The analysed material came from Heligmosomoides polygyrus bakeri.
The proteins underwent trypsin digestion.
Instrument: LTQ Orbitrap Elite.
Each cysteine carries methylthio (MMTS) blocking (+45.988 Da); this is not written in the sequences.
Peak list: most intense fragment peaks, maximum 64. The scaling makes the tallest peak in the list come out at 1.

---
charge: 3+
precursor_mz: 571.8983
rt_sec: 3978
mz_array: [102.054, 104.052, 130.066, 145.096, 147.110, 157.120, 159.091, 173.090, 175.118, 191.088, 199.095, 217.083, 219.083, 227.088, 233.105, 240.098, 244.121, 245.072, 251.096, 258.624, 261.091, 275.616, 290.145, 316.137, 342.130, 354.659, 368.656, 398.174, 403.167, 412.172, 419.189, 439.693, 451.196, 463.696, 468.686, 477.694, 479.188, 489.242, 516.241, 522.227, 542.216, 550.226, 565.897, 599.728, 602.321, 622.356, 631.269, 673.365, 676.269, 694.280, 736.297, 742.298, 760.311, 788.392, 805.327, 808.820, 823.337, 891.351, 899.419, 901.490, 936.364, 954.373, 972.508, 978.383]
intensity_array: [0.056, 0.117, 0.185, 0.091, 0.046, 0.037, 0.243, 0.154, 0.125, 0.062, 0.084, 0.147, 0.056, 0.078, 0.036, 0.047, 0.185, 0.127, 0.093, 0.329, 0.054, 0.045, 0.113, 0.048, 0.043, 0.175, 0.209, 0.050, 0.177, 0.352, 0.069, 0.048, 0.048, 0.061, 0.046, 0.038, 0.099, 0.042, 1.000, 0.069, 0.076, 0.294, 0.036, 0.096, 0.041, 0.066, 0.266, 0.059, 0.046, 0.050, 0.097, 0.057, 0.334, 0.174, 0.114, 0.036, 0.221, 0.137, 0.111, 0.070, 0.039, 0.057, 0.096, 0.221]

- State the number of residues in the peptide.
  The peptide has 14 residues.

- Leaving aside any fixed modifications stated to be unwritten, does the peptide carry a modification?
  None.

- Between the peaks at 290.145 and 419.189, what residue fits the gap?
  Peak-to-peak difference 129.044; matches glutamate (E), residue mass 129.043.

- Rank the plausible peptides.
    PEDHAWSMEDPEDR | 99%

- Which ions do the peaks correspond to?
  * 102.05 = imm E
* 104.05 = imm M
* 159.09 = imm W
* 175.12 = y(1)
* 240.10 = b(4)²⁺
* 258.62 = y(4)²⁺
* 261.09 = ME internal
* 275.62 = b(5)²⁺
* 290.15 = y(2)
* 316.14 = y(5)²⁺
* 342.13 = b(3)
* 368.66 = b(6)²⁺
* 403.17 = b(7)-H2O²⁺
* 412.17 = b(7)²⁺
* 419.19 = y(3)
* 451.20 = a(4)
* 468.69 = b(8)-H2O²⁺
* 477.69 = b(8)²⁺
* 479.19 = b(4)
* 516.24 = y(4)
* 522.23 = a(5)
* 542.22 = b(9)²⁺
* 550.23 = b(5)
* 565.90 = prec-H2O³⁺
* 599.73 = b(10)²⁺
* 631.27 = y(5)
* 742.30 = y(6)-H2O
* 760.31 = y(6)
* 805.33 = b(7)-H2O
* 808.82 = y(13)²⁺
* 823.34 = b(7)
* 891.35 = y(7)
* 936.36 = b(8)-H2O
* 954.37 = b(8)
* 978.38 = y(8)

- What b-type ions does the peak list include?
  b3, b4, b5, b6, b7, b8, b9 and b10.

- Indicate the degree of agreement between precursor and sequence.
  m/z (calc) = 571.8985; error = -0.3 ppm.